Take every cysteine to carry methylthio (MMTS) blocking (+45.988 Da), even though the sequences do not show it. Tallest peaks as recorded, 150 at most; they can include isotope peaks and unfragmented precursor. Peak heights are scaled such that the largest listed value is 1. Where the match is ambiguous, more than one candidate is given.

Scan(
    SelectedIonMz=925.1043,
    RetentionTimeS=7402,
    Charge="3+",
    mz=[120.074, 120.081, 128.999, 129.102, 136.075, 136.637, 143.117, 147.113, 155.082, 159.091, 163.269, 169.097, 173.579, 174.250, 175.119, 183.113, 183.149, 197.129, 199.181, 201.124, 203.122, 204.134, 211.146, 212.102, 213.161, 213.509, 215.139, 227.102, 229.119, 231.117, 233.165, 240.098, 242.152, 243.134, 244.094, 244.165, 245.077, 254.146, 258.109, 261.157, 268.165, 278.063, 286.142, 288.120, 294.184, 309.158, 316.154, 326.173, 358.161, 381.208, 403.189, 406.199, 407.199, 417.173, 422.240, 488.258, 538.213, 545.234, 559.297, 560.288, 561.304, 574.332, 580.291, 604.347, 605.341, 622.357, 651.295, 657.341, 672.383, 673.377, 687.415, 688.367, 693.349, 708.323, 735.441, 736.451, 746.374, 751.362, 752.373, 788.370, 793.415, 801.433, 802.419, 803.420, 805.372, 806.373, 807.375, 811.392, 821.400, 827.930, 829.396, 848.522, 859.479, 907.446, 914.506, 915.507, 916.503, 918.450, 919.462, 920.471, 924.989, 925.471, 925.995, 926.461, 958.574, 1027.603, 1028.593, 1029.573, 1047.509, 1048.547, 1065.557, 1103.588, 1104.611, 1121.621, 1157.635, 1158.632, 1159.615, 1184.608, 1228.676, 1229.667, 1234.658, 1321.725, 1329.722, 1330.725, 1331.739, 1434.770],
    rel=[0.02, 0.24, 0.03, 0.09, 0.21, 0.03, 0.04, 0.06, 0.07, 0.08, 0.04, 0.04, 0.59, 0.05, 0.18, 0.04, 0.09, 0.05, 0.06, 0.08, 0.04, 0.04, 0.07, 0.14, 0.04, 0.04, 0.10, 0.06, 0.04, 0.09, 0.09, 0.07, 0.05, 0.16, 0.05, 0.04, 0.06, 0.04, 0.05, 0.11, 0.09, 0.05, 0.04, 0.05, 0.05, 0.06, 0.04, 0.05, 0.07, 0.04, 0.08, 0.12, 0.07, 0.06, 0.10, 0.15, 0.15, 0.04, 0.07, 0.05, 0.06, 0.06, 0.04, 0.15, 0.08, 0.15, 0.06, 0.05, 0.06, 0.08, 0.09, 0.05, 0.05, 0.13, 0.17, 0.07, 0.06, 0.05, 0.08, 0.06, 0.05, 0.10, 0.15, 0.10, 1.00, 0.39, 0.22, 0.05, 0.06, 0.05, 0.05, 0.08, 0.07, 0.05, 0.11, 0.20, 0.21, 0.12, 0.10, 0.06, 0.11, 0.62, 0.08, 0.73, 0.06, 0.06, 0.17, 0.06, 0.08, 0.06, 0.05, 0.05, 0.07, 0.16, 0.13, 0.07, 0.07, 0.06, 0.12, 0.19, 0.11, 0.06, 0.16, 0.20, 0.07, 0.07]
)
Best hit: PNPITVILEDIDECQELPGLCQGGK (99%)
Mods: only the fixed ones | Formula: C117H193N29O40S4 | Theoretical neutral mass: 2772.2842 Da | Precursor mass error: +2.5 ppm | Matched intensity: 29% | Bond coverage: 15 of 24 | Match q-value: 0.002 | From protein: Fibrillin-1 (Fbn1, Q61554) | Taxon: Mus musculus | Stretches of unproven order: P1-N2, T5-V6, E9-Q15, C21-Q22
Identified fragments:
ion	m/z
y(1)	147.11
y(2)	204.13
y(3)	261.16
y(5)	538.21
y(6)	651.30
y(7)	708.32
y(8)	805.37
y(8)^2	403.19
y(9)	918.45
y(10)	1047.51
b(2)	212.10
b(3)	309.16
b(4)	422.24
b(6)	622.36
b(7)	735.44
b(8)	848.52
y(1)-H2O	129.10
b(6)-H2O	604.35
b(6)-NH3	605.34
internal LPG	268.17
internal LED	358.16
b(7) iso1	736.45
y(8) iso1	806.37
y(8) iso2	807.38
y(9) iso1	919.46
y(9) iso2	920.47

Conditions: The biological source of the sample is Mus musculus. Sample conditions: material: lacrimal gland; strain: NOR/LtJ (NOD-derived); health: Sjögren's disease model (dry eye); time: 38 weeks of age; extract: urea lysate, S-Trap tryptic digest. Proteins were cut into peptides with trypsin. Setup: Orbitrap Fusion ETD, HCD.